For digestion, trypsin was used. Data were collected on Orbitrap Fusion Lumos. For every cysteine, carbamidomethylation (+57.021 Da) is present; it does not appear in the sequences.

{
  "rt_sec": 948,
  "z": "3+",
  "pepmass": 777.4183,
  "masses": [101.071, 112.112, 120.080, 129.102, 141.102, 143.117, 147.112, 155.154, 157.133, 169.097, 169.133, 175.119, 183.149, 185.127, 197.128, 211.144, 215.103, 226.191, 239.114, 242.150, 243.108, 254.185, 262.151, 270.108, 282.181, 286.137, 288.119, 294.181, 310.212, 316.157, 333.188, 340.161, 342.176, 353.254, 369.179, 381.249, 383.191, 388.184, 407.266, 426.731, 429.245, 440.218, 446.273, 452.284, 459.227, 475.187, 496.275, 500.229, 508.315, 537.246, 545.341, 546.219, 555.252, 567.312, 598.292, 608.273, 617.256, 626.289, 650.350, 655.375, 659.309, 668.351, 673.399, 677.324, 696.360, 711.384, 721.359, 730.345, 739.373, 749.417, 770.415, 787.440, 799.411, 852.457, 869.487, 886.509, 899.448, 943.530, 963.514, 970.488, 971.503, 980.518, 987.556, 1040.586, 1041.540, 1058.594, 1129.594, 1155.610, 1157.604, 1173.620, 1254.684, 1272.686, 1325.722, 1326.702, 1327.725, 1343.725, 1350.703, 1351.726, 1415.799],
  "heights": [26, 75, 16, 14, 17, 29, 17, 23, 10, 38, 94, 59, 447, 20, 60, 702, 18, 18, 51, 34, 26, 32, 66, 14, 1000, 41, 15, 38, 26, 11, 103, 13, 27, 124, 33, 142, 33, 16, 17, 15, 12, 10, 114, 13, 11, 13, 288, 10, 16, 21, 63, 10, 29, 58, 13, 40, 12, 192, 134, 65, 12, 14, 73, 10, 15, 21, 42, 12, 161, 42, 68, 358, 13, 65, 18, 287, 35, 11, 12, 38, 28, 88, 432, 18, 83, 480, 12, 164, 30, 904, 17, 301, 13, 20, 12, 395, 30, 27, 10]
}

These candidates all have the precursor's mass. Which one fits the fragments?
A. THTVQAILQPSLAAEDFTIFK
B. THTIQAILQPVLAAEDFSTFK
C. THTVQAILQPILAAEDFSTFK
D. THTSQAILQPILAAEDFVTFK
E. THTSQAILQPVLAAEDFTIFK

Candidate E.

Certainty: almost certain, 99%
Fragment ions: {"imm. Q": 101.071, "imm. F": 120.080, "y1-H2O": 129.102, "y1": 147.112, "b2": 239.114, "y2": 294.181, "internal-PVL": 310.212, "b3": 340.161, "internal-PVLA": 381.249, "internal-TSQA": 388.184, "y3": 407.266, "b8(2+)": 426.731, "internal-ILQP": 452.284, "y4": 508.315, "b5-H2O": 537.246, "b5": 555.252, "a6": 598.292, "b6-H2O": 608.273, "b6": 626.289, "y5": 655.375, "b7-H2O": 721.359, "b7": 739.373, "y6": 770.415, "y14-H2O(2+)": 787.440, "b8": 852.457, "y7": 899.448, "y17-H2O(2+)": 943.530, "y8": 970.488, "b9": 980.518, "y9": 1041.540, "b12-NH3": 1272.686, "b13-NH3": 1343.725}